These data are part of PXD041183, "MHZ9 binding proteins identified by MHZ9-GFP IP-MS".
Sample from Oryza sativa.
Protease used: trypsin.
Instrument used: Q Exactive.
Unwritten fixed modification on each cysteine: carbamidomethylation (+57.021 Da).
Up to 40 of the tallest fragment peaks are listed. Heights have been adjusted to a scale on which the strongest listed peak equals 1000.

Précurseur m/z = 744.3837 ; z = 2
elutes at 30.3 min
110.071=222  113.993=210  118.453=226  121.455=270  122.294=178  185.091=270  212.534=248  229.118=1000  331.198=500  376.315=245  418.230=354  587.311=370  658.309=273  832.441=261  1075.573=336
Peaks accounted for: 185.091 (int(SP)), 229.118 (b2), 331.198 (y3), 418.230 (y4), 832.441 (y8)
Shortlist: {"IDSPSGVDVTVSPSK": 0.90}
Elemental formula: C63H106N16O25 | Error: +0.9 ppm | Cleavages seen: 4 of 14 | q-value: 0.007 | From protein: Os02g0779200 protein (Os02g0779200, Q0DX23) | Position in protein: 708-722